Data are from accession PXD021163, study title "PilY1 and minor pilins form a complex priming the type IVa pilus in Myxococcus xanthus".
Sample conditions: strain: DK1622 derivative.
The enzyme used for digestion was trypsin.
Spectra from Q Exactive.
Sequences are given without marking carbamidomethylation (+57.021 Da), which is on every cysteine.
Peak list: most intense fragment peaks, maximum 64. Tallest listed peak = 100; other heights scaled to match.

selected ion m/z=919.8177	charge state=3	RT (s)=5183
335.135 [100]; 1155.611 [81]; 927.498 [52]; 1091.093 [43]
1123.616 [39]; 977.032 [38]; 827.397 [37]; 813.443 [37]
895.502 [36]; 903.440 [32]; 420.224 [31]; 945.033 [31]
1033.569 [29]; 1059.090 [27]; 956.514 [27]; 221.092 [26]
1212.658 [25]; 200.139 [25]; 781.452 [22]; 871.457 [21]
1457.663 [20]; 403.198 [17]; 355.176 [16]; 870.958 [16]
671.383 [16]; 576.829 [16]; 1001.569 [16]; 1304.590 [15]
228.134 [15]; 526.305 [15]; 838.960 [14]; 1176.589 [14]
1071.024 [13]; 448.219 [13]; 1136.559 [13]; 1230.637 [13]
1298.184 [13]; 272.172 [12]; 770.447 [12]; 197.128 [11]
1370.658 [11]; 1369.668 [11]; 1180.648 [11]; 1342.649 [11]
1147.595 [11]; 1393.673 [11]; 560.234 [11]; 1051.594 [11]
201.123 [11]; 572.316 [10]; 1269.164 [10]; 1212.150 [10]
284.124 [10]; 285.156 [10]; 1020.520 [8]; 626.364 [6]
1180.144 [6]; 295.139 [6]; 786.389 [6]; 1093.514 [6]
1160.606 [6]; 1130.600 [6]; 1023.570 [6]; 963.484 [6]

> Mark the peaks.
272.172 y2 +PR | 1051.594 y9 | 526.305 y9++ | 576.829 y10++ +T | 626.364 y11++ +V | 813.443 y14++ +M[+15.9949]QV | 870.958 y15++ +D | 927.498 y16++ +L | 977.032 y17++ +V | 1033.569 y18++ +L | 1091.093 y19++ +D | 1155.611 y20++ +E | 1212.150 y21++ +I | 1269.164 y22++ +N | 221.092 b2 +YG | 335.135 b3 +N | 448.219 b4 +I | 838.960 y15-CH4SO++ | 895.502 y16-CH4SO++ | 945.033 y17-CH4SO++ | 1001.569 y18-CH4SO++ | 1059.090 y19-CH4SO++ | 1123.616 y20-CH4SO++ | 1180.144 y21-CH4SO++ | 560.234 b5-NH3 | 420.224 a4 | 200.139 int(NI-CO) | 201.123 int(VT) | 228.134 int(NI) | 285.156 int(GNI) | 871.457 y15++ 13C | 1180.648 y21-CH4SO++ 13C | 1212.658 y21++ 13C

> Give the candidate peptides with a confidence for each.
YGNIEDLVLDM[+15.9949]QVVTPQGIVERPR (0.99)

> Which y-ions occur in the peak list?
y2, y9, y10, y11, y14, y15, y16, y17, y18, y19, y20, y21 and y22.

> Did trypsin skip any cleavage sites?
Zero.

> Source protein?
Oxidase, FAD binding (MXAN_1676, Q1DBP5), residues 285 to 308.

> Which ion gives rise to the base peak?
The ion b3 accounts for m/z 335.135: the first 3 residues (YGN), charge 1+.